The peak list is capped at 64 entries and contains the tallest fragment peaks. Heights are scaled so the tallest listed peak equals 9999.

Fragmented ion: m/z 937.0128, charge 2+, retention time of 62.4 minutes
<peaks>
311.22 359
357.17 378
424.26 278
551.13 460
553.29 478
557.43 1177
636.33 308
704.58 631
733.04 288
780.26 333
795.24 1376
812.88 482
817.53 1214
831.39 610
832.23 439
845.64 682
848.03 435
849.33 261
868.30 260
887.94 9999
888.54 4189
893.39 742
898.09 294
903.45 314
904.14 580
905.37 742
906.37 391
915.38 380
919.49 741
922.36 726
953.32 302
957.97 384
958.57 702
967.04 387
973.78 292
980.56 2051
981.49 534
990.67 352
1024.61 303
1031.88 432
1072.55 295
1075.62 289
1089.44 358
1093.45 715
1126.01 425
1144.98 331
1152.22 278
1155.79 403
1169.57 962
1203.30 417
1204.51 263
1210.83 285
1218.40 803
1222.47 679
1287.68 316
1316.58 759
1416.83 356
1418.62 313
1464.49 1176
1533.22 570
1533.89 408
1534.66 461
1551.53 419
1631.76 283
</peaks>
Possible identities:
1. IKS(+79.97)LEEIYLFSLPIK 99%
Molecular formula: C87H142N17O26P
Calculated monoisotopic mass: 1872.0050 Da
Explained intensity: 54%
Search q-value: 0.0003
Protein's organism: Mus musculus
Measured neutral mass: 1872.011 Da
Residues whose order the peaks leave open: I1-K2, L4-E6, S11-L12, P13-K15
Assigned peaks:
357.17	y3 +PIK
557.43	y5 +SL
704.58	y6 +F
817.53	y7 +L
980.56	y8 +Y
1464.49	y12
733.04	y12 2+
1631.76	y13 +S(+79.97)
780.26	b6
893.39	b7 +I
1169.57	b9 +YL
1316.58	b10 +F
1075.62	y9-H2O
1533.89	y13-H3PO4
311.22	b3-H3PO4
424.26	b4-H3PO4
553.29	b5-H3PO4
795.24	b7-H3PO4
958.57	b8-H3PO4
1218.40	b10-H3PO4
1418.62	b12-H3PO4
887.94	p-H3PO4 2+
981.49	y8 M+1

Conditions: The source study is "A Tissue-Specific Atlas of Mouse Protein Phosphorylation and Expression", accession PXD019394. Taxonomy: Mus musculus. Sample details: run type: fraction series; material: testis; extract: phosphopeptides, SCX-IMAC enrichment; fraction: 7. Protein cleavage by trypsin. Setup: LTQ Orbitrap, CID. Fragment m/z values are accurate only to about 0.5.